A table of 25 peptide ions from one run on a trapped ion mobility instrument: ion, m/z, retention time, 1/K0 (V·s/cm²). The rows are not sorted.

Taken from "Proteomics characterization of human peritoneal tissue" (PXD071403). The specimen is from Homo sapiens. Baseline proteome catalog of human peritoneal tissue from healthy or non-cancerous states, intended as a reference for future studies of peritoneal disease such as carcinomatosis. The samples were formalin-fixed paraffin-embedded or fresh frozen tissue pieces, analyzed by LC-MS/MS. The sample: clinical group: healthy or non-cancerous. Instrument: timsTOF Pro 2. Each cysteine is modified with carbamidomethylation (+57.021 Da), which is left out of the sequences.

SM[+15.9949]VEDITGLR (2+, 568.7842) RT 17.3 min; 1/K0 = 0.851
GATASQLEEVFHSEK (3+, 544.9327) RT 21.4 min; 1/K0 = 0.792
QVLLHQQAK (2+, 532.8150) RT 5.6 min; 1/K0 = 0.869
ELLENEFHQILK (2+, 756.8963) RT 28.7 min; 1/K0 = 1.020
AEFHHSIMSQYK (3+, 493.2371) RT 9.7 min; 1/K0 = 0.781
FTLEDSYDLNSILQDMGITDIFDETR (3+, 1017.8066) RT 42.0 min; 1/K0 = 1.019
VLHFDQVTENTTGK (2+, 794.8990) RT 15.4 min; 1/K0 = 1.022
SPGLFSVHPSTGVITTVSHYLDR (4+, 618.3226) RT 32.5 min; 1/K0 = 0.886
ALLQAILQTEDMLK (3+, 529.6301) RT 39.2 min; 1/K0 = 0.813
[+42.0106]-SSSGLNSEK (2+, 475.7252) RT 6.8 min; 1/K0 = 0.824
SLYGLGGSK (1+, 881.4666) RT 14.4 min; 1/K0 = 1.175
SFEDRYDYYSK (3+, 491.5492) RT 15.1 min; 1/K0 = 0.740
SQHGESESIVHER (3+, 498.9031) RT 5.5 min; 1/K0 = 0.781
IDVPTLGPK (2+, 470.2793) RT 19.3 min; 1/K0 = 0.768
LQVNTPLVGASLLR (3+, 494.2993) RT 30.1 min; 1/K0 = 0.794
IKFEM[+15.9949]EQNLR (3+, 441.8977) RT 11.7 min; 1/K0 = 0.709
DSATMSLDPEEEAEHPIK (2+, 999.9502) RT 19.9 min; 1/K0 = 1.131
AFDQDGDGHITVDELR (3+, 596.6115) RT 19.6 min; 1/K0 = 0.789
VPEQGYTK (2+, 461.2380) RT 5.8 min; 1/K0 = 0.792
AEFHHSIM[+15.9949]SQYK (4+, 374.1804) RT 7.0 min; 1/K0 = 0.707
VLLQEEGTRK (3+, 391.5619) RT 7.5 min; 1/K0 = 0.698
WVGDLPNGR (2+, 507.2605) RT 16.0 min; 1/K0 = 0.807
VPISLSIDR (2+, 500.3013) RT 20.6 min; 1/K0 = 0.810
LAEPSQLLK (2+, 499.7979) RT 18.2 min; 1/K0 = 0.803
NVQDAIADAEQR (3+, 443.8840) RT 18.1 min; 1/K0 = 0.737